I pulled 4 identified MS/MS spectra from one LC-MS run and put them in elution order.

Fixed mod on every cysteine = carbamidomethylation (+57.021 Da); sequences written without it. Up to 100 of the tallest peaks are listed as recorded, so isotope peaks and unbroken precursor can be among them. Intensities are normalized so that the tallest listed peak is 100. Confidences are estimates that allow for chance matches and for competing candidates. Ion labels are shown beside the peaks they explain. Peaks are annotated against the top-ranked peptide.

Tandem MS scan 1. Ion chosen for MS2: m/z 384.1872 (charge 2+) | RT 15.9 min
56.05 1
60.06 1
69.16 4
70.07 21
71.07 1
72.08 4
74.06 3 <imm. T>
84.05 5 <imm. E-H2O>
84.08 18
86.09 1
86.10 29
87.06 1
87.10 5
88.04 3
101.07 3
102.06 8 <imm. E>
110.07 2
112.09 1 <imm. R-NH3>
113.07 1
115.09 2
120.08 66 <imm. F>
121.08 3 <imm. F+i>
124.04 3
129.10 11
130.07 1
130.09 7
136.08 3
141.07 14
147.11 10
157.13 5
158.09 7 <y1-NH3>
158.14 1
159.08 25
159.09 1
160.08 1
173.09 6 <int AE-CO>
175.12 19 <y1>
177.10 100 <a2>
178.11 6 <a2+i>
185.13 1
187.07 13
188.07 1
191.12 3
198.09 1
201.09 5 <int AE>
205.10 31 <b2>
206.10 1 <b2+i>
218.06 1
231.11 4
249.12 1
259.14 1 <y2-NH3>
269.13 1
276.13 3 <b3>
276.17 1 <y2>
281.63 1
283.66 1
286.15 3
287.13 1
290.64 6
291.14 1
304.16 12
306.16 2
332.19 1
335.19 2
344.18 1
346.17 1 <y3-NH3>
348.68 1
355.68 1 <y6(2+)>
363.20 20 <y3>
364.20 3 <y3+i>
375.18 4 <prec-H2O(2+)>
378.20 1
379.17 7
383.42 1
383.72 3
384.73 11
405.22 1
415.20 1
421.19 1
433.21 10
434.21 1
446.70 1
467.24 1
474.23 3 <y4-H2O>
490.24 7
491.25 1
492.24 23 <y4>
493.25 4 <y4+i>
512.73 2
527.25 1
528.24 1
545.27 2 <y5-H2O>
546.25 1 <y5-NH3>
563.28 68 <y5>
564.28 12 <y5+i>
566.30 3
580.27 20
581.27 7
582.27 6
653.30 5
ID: GFAESTR
Assignment confidence: 99%
Runners-up: nothing close

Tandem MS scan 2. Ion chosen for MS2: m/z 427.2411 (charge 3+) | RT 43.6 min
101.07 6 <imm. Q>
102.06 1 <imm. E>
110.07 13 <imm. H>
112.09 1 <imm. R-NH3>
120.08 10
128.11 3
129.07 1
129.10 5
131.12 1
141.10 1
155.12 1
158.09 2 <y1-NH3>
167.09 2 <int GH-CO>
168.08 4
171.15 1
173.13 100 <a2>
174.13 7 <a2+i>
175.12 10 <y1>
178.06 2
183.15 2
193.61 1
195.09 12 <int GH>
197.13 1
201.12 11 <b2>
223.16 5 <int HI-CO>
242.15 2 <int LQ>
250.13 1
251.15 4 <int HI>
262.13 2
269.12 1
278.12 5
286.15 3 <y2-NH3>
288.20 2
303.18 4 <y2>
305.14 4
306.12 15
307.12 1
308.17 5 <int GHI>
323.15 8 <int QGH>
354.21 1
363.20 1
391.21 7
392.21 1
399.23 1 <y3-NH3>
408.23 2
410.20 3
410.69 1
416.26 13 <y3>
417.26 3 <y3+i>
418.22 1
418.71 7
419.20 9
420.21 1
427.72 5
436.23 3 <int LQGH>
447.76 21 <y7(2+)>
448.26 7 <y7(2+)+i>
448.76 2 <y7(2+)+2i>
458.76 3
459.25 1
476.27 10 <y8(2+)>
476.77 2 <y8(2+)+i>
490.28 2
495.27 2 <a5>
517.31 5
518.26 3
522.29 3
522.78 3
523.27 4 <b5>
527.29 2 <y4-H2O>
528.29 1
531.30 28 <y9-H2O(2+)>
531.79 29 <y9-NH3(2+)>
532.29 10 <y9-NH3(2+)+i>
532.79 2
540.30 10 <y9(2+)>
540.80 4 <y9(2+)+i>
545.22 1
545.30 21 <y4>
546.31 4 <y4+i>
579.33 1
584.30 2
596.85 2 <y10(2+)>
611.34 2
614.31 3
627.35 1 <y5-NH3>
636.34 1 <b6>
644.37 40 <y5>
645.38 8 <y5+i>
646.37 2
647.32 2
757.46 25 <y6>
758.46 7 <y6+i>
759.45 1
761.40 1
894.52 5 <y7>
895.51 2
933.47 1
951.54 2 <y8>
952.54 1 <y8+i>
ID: SLQGHIVELQR
Assignment confidence: 99%
Runners-up: nothing close

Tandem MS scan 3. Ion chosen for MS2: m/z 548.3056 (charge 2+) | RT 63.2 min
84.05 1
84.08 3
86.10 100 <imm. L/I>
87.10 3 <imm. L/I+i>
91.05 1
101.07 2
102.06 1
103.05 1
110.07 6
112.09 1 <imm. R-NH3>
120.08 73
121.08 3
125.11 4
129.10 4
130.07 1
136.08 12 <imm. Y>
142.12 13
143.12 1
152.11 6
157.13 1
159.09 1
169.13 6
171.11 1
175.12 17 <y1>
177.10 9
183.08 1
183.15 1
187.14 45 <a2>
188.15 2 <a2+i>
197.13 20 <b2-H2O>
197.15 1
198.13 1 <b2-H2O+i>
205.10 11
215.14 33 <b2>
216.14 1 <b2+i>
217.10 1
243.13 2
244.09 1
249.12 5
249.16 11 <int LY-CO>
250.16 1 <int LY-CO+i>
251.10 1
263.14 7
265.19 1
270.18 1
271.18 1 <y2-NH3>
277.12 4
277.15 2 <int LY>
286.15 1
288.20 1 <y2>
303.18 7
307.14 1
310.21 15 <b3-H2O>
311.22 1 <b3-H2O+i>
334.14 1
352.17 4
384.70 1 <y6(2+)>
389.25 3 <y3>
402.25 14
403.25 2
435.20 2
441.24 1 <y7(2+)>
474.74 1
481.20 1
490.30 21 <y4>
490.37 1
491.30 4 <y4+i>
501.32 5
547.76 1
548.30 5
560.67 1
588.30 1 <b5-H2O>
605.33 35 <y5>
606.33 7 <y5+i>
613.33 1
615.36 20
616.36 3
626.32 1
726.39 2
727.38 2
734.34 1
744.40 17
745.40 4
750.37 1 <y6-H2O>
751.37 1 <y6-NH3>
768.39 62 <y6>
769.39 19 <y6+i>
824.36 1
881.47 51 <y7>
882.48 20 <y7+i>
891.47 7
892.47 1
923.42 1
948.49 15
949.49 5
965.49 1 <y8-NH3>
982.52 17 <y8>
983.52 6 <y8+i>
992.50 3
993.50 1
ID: LTLYDTTLR
Assignment confidence: 99%
Runners-up: nothing close
Likely also present: FGFENVVQR (2+), giving 205.10 b2, 303.18 y2, 352.17 b3, 402.25 y3, 481.20 b4, 501.32 y4, 615.36 y5, 744.40 y6, 891.47 y7, 948.49 y8

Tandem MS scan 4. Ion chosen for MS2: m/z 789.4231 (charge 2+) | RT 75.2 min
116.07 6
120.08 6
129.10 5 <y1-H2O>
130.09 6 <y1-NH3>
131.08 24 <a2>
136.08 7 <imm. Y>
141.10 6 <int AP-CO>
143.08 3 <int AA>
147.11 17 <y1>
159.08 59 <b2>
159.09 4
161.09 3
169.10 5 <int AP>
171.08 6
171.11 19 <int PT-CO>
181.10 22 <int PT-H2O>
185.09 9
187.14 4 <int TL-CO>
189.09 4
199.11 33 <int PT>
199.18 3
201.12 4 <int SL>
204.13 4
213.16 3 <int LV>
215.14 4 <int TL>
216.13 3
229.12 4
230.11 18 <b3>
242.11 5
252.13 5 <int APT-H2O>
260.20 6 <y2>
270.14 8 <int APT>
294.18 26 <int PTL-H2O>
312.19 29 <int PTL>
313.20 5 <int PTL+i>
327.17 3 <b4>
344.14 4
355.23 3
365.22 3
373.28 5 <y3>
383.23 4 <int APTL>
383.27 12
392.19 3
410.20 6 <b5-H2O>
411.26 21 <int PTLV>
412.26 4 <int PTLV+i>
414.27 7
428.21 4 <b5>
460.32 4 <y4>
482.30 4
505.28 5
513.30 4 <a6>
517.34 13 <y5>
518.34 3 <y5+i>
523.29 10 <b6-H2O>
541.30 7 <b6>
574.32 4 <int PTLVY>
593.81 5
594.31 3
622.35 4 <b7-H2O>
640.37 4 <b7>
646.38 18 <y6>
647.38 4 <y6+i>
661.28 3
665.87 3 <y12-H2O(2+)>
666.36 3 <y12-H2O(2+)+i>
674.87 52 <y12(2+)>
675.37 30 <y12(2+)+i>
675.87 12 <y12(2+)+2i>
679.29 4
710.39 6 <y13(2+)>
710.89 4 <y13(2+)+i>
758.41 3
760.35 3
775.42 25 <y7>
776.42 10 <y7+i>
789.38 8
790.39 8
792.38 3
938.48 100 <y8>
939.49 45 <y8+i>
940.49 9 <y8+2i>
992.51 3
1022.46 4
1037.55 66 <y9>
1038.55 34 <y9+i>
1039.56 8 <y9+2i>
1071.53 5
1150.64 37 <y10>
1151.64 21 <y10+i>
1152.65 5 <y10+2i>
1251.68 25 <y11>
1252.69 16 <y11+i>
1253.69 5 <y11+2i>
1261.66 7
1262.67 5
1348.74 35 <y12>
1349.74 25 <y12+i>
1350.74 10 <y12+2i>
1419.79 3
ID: SAAPTLVYEEGSLIK
Assignment confidence: 99%
Runners-up: nothing close

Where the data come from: Biological source: Methylocystis hydrogenophila. Sample conditions: strain: SC2; material: cells. The proteins underwent trypsin digestion. These spectra were measured on Q Exactive.